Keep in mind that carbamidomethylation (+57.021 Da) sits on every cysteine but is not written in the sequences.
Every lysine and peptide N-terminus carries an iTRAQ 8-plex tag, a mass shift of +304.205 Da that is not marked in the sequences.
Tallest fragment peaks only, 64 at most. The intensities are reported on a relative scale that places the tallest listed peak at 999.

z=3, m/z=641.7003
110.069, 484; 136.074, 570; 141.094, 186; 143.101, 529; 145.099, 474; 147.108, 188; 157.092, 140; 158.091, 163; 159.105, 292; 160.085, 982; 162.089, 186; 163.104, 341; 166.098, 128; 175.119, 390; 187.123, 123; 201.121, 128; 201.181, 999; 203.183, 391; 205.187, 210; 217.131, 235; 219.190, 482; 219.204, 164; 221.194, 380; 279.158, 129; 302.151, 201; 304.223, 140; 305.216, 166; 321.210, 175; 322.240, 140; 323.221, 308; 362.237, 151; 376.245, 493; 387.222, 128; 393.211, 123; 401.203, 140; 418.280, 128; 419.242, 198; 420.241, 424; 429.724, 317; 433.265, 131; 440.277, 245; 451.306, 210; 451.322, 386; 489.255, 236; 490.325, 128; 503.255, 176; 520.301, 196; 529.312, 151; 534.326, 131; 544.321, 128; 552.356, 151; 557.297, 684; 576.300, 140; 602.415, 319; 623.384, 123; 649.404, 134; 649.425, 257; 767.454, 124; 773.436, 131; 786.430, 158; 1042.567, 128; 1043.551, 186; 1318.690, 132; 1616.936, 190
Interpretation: DHPFGFVAVPTK
Probability: 99%
Modifications: only the fixed ones | Elemental formula: C77[13C]14H139N21[15N]2O22 | Error: -4.4 ppm | Matched intensity: 20% | Cleavages seen: 7 of 11 | Protein: SUMO-conjugating enzyme UBC9 (Ube2i, P63280) | Residues: 19-30 | Observed mass: 1922.079 Da
Annotation: imm H = 110.069 | b(2)++ = 279.158 | whole tag = 305.216 | b(1)+ = 420.241 | b(5)++ = 429.724 | y(1)+ = 451.322 | b(6)++ = 503.255 | a(2)+ = 529.312 | y(2)+ = 552.356 | b(2)+ = 557.297 | y(3)+ = 649.425

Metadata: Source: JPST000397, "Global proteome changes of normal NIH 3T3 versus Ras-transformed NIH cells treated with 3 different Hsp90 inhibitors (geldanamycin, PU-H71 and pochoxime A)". Derived from Mus musculus. Sample details: material: cultured fibroblast cells; time: 24 h treatment; medium: DMEM with 10% fetal bovine serum; mixed in run: normal NIH-3T3 and Ras-transformed NIH-3T3 cells treated with vehicle (DMSO), geldanamycin, PU-H71 or pochoxime A. Enzyme used for proteolysis: trypsin. Source instrument: TripleTOF 5600.